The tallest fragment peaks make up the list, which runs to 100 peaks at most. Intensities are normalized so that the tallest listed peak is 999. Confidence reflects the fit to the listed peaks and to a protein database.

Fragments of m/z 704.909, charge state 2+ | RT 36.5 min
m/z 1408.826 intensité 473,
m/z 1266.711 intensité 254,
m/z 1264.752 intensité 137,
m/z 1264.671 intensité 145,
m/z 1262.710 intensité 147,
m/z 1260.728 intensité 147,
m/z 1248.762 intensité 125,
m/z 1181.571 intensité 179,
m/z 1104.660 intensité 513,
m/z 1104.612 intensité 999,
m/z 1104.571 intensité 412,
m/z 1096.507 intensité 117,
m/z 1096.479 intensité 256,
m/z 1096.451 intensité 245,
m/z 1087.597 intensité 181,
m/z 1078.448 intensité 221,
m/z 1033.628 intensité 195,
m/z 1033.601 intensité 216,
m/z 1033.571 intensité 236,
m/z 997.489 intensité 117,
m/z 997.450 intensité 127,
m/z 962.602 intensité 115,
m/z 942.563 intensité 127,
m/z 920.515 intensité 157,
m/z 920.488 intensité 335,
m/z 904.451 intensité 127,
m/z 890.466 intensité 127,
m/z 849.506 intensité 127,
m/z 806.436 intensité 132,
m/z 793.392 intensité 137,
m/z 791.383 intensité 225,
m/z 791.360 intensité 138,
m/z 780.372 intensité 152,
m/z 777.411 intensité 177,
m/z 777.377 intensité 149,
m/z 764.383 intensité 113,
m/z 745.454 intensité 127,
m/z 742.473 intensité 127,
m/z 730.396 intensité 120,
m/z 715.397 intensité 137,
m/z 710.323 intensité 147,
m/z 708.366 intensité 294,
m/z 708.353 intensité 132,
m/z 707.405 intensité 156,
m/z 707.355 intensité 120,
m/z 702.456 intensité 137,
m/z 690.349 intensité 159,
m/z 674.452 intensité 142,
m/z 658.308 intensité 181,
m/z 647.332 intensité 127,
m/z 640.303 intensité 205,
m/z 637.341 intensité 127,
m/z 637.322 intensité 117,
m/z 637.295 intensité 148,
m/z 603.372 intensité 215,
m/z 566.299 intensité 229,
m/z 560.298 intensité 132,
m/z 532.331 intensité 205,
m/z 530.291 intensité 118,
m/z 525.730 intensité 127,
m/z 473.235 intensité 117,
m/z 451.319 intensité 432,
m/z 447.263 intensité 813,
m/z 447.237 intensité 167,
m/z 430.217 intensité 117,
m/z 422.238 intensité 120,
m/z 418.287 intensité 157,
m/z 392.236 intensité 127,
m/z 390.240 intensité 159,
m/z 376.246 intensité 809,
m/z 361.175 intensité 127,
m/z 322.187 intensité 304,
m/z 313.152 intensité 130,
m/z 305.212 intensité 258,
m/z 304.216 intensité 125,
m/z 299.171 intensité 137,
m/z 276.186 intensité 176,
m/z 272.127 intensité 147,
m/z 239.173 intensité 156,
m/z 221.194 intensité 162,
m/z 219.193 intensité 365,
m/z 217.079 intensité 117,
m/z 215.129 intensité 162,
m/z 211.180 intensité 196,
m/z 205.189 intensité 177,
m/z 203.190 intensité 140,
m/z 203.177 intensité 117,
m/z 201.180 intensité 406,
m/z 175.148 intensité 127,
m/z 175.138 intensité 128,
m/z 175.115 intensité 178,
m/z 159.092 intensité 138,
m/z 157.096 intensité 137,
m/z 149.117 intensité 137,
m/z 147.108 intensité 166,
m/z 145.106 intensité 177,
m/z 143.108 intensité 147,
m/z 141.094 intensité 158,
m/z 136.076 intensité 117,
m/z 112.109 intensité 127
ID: [+304.2054]-AINVFISANR (90%)
Modified residues: an iTRAQ 8-plex tag on the N-terminus; Calculated mass: 1407.8141 Da; Matched intensity: 13%; Organism: Felis catus; Neutral mass: 1407.803 Da; Residues the ladder does not order: V4-F5, S7-N9
Annotation: 175.115 (y1 +R), 806.436 (y7), 920.488 (y8 +N), 1033.571 (y9 +I), 376.246 (b1 +[+304.2054]-A), 603.372 (b3 +IN), 849.506 (b5 +VF), 962.602 (b6 +I), 690.349 (y6-NH3), 305.212 (tag ion)

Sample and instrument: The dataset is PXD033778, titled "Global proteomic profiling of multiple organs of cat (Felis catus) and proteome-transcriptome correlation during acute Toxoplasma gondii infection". Organism of origin: Felis catus. Cleavage enzyme: trypsin. The experiment used TripleTOF 5600 as its mass spectrometer.